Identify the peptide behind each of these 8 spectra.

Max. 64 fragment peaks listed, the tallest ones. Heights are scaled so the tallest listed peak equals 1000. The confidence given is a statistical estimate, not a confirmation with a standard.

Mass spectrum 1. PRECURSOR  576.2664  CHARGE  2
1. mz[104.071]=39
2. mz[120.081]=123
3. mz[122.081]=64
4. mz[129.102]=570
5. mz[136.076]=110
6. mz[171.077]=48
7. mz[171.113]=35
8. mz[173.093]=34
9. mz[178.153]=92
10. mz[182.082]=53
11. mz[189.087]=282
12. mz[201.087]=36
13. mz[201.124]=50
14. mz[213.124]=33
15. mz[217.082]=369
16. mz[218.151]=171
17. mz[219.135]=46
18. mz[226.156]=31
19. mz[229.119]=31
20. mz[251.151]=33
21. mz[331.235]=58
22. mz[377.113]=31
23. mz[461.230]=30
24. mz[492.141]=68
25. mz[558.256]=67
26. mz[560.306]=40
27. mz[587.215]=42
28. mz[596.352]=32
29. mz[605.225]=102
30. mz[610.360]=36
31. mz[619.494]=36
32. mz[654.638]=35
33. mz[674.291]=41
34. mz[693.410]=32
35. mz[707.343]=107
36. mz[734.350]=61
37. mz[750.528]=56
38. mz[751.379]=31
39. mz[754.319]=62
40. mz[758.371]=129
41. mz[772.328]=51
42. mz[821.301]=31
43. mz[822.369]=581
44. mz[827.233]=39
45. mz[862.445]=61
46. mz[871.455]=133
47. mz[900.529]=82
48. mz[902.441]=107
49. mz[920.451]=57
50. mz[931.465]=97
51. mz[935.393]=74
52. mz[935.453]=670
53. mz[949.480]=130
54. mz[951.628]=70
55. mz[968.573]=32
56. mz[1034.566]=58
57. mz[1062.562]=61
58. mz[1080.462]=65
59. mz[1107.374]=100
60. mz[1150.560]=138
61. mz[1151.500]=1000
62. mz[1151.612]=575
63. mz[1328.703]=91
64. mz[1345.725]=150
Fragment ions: 218.151 [y2] | 331.235 [y3] | 560.306 [y5] | 707.343 [y6] | 822.369 [y7] | 935.453 [y8] | 217.082 [b2] | 821.301 [b7] | 201.124 [y2-NH3] | 758.371 [y7-CH4SO] | 871.455 [y8-CH4SO] | 189.087 [a2] | 377.113 [int DM[Oxidation]N] | 492.141 [int DM[Oxidation]ND]
Peptide: SEIDM[Oxidation]NDIKA (99%)

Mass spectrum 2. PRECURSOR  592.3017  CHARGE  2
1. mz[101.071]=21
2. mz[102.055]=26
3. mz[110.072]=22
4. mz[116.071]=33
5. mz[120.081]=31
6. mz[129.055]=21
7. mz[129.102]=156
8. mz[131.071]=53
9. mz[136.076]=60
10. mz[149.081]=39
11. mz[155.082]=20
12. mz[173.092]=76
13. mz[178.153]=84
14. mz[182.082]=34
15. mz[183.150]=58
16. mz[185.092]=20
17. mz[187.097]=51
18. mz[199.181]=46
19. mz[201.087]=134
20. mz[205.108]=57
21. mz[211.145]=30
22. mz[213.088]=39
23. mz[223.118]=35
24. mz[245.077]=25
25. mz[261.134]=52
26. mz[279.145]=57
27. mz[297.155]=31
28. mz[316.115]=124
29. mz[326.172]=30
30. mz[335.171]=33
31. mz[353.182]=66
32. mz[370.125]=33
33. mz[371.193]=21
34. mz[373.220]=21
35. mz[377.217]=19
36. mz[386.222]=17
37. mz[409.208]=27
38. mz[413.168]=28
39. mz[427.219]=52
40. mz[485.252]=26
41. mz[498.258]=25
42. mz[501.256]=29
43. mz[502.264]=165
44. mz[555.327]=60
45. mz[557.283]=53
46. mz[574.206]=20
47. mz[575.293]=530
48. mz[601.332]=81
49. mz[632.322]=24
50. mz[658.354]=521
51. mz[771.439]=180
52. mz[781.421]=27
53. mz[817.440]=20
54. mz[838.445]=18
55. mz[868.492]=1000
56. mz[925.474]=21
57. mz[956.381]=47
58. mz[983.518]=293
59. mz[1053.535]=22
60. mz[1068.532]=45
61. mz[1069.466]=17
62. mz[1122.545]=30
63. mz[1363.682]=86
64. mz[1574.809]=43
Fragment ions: 116.071 [y1] | 373.220 [y3] | 502.264 [y4] | 601.332 [y5] | 658.354 [y6] | 771.439 [y7] | 386.222 [y7(2+)] | 868.492 [y8] | 983.518 [y9] | 201.087 [b2] | 316.115 [b3] | 413.168 [b4] | 1068.532 [b10] | 377.217 [y7-H2O(2+)] | 173.092 [a2] | 183.150 [int PL-CO] | 185.092 [int DP-CO] | 211.145 [int PL] | 213.088 [int DP] | 245.077 [int ED] | 326.172 [int DPL] | 102.055 [immonium E]
Peptide: AEDPLGVERTP (99%)

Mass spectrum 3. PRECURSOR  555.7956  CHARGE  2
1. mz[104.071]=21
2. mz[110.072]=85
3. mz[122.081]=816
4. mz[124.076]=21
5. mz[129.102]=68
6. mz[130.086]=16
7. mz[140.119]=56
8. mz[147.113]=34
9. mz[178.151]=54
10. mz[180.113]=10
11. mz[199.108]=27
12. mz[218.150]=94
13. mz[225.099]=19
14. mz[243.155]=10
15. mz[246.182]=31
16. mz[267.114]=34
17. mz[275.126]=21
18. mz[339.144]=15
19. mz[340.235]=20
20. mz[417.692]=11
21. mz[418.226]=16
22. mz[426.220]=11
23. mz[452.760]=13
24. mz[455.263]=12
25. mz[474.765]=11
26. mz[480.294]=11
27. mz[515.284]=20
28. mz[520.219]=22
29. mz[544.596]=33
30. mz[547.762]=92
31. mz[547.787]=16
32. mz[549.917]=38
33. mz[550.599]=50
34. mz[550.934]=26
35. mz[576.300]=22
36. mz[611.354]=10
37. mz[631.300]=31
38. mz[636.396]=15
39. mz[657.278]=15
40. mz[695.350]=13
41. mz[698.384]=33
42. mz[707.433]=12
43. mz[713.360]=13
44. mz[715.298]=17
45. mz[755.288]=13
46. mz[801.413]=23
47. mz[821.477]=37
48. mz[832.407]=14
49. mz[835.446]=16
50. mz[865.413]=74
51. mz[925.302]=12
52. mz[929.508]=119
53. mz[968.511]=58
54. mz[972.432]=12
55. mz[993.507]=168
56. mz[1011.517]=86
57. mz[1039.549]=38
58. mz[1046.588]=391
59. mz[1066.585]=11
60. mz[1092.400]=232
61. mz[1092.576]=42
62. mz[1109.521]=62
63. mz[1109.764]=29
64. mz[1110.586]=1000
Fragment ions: 246.182 [y2] | 480.294 [y4] | 636.396 [y5] | 707.433 [y6] | 821.477 [y7] | 968.511 [y8] | 1039.549 [y9] | 631.300 [b6] | 865.413 [b8] | 993.507 [b9] | 801.413 [b8-CH4SO] | 929.508 [b9-CH4SO] | 1110.586 [parent] | 110.072 [immonium H]
Peptide: AAM[Oxidation]NARPHKV (90%)

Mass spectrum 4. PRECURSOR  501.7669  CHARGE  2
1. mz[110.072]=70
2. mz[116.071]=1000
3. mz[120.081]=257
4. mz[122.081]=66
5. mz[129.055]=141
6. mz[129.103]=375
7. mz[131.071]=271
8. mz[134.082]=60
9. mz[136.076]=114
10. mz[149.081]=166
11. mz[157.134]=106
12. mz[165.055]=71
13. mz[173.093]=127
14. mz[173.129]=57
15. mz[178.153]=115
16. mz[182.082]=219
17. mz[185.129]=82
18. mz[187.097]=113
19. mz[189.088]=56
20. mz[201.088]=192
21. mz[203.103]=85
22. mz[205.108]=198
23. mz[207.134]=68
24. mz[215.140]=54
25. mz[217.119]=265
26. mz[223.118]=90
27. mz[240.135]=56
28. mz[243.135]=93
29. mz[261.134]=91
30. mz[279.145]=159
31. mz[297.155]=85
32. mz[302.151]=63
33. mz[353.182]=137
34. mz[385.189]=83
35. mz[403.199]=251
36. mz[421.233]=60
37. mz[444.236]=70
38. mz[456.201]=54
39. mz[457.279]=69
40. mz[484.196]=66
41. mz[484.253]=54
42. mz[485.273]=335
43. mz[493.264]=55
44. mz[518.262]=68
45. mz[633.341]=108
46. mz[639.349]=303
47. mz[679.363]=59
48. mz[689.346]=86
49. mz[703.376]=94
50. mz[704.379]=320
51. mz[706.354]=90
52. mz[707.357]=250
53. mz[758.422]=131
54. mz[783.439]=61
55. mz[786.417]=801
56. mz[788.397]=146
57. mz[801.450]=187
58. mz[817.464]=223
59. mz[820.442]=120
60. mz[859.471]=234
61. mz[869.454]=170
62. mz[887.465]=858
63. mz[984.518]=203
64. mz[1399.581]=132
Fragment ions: 116.071 [y1] | 217.119 [y2] | 518.262 [y5] | 485.273 [b4] | 639.349 [b6] | 786.417 [b7] | 887.465 [b8] | 444.236 [b8(2+)] | 403.199 [y4-H2O] | 240.135 [b2-H2O] | 869.454 [b8-H2O] | 457.279 [a4] | 758.422 [a7] | 859.471 [a8] | 302.151 [int PGF] | 120.081 [immonium F]
Peptide: KEQVPGFTP (98%)

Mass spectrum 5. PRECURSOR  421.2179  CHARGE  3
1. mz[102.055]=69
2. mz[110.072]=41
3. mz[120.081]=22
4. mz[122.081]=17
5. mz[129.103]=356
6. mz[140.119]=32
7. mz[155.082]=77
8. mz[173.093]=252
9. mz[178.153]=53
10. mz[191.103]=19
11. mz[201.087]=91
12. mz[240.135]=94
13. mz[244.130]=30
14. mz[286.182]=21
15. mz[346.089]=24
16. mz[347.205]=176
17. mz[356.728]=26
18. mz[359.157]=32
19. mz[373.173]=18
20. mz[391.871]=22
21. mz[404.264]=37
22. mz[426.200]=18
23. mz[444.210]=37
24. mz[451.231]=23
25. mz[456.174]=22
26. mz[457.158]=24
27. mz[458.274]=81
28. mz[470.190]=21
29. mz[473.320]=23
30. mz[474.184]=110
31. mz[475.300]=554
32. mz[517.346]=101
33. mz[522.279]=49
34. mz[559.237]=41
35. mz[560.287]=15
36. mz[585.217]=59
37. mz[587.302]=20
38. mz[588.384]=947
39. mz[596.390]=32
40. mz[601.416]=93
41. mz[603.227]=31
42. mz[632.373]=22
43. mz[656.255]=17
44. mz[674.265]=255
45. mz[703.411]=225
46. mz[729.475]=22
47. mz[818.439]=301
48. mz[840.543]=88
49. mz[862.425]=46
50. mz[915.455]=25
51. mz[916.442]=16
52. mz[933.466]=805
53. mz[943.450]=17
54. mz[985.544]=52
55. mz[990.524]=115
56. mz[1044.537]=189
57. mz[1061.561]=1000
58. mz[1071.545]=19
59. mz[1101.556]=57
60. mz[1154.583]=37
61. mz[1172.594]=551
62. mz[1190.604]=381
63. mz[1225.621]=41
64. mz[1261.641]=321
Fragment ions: 191.103 [y2] | 347.205 [y3] | 475.300 [y4] | 588.384 [y5] | 703.411 [y6] | 818.439 [y7] | 933.466 [y8] | 1061.561 [y9] | 1190.604 [y10] | 201.087 [b2] | 444.210 [b4] | 559.237 [b5] | 674.265 [b6] | 1071.545 [b9] | 1172.594 [b10] | 458.274 [y4-NH3] | 286.182 [y5-NH3(2+)] | 916.442 [y8-NH3] | 1044.537 [y9-NH3] | 522.279 [y9-H2O(2+)] | 426.200 [b4-H2O] | 656.255 [b6-H2O] | 1154.583 [b10-H2O] | 173.093 [a2] | 1261.641 [parent] | 244.130 [int KD] | 346.089 [int DDD] | 359.157 [int KDD] | 373.173 [int EKD] | 474.184 [int KDDD] | 102.055 [immonium E]
Peptide: AEKDDDLKRTA (99%)

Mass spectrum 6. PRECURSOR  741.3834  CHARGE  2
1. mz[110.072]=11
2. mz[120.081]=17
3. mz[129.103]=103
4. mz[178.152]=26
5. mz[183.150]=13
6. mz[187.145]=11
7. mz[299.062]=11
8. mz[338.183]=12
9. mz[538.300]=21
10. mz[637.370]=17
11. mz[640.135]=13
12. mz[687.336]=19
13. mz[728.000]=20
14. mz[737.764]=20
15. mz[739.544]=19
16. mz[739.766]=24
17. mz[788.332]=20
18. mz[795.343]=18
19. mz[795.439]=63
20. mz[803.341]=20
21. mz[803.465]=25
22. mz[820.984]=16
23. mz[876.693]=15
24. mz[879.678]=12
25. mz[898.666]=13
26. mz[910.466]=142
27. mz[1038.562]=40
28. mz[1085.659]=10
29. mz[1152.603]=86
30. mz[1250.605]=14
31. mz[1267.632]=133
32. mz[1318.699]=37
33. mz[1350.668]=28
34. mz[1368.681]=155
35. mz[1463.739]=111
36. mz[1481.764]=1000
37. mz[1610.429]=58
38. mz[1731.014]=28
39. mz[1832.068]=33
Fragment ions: 338.183 [y2] | 538.300 [y4] | 637.370 [y5] | 795.439 [y7] | 910.466 [y8] | 1038.562 [y9] | 1152.603 [y10] | 1267.632 [y11] | 1368.681 [y12] | 687.336 [b6] | 1250.605 [y11-NH3] | 1350.668 [y12-H2O] | 187.145 [a2] | 1481.764 [parent]
Peptide: ITDNKDGTVTVRY (99%)

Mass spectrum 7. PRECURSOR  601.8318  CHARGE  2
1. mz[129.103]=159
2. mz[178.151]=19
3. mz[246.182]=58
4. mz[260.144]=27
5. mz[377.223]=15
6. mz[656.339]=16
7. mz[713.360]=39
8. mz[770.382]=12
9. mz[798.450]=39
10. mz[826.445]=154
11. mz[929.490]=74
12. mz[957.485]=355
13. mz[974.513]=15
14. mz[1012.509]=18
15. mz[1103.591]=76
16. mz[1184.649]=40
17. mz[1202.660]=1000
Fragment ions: 246.182 [y2] | 377.223 [y3] | 656.339 [b6] | 713.360 [b7] | 826.445 [b8] | 957.485 [b9] | 798.450 [a8] | 929.490 [a9] | 1202.660 [parent]
Peptide: RLGEAEGLMKV (90%)

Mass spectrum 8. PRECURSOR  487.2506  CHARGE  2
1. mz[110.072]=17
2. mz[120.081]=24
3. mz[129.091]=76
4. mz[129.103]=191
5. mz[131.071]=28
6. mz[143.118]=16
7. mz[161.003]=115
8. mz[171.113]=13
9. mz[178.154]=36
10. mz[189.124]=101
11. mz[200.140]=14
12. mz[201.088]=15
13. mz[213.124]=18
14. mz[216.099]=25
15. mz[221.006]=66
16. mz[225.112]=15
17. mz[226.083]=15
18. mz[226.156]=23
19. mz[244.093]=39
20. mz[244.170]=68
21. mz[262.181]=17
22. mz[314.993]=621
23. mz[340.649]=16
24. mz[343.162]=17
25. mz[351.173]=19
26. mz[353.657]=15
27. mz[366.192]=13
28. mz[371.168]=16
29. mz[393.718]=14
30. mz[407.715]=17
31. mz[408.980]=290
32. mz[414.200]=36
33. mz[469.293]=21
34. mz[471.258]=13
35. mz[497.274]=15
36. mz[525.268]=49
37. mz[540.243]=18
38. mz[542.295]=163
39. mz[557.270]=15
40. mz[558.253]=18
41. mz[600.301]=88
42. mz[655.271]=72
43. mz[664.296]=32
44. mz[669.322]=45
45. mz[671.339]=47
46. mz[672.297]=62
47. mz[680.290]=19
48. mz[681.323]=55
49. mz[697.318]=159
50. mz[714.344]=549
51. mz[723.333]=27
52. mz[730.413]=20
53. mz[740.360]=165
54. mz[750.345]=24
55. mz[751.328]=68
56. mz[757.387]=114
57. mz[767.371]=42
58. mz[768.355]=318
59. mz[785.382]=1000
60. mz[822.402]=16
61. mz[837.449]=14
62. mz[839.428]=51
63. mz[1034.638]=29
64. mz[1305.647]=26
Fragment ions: 189.124 [y2] | 730.413 [y7] | 244.093 [b2] | 600.301 [b5] | 714.344 [b6] | 785.382 [b7] | 171.113 [y2-H2O] | 226.083 [b2-H2O] | 697.318 [b6-NH3] | 767.371 [b7-H2O] | 768.355 [b7-NH3] | 216.099 [a2] | 757.387 [a7] | 343.162 [int DIN] | 414.200 [int DINA] | 471.258 [int KDIN]
Peptide: NEKDINAVA (98%)

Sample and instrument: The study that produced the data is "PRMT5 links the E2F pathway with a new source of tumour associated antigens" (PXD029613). The material is from Homo sapiens. Digestion: none; peptides measured without protease treatment. Instrument: Orbitrap Fusion Lumos.